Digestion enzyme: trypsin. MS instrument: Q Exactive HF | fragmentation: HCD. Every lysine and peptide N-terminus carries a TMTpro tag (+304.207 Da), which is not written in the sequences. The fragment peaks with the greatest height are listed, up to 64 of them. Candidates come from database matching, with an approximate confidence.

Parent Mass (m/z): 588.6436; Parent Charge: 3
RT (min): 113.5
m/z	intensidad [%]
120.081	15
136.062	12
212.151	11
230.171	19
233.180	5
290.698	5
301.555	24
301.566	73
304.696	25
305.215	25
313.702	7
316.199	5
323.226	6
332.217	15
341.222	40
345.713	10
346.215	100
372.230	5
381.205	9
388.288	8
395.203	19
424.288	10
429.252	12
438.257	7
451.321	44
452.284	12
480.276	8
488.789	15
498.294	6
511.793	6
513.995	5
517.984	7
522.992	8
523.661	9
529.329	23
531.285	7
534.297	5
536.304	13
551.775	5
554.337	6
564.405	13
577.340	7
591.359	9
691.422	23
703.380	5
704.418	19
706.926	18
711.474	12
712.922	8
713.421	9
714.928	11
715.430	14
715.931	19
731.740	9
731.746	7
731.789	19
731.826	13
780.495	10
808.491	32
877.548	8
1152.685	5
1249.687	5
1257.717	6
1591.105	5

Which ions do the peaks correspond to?
  451.321 y1
  564.405 y2
  711.474 y3
  452.284 b1
  304.696 b2²⁺
  395.203 b3²⁺
  780.495 y4-H3PO4
  877.548 y5-H3PO4
  591.359 b2-NH3
  691.422 b3-H3PO4
  346.215 b3-H3PO4²⁺
  551.775 b6-H3PO4²⁺
  424.288 a1
  120.081 imm(F)
  305.215 tag ion

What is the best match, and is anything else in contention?
FRT[Phospho]PS[Phospho]FLK 99%

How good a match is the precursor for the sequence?
We calculate m/z 588.6429, so the error is +1.1 ppm.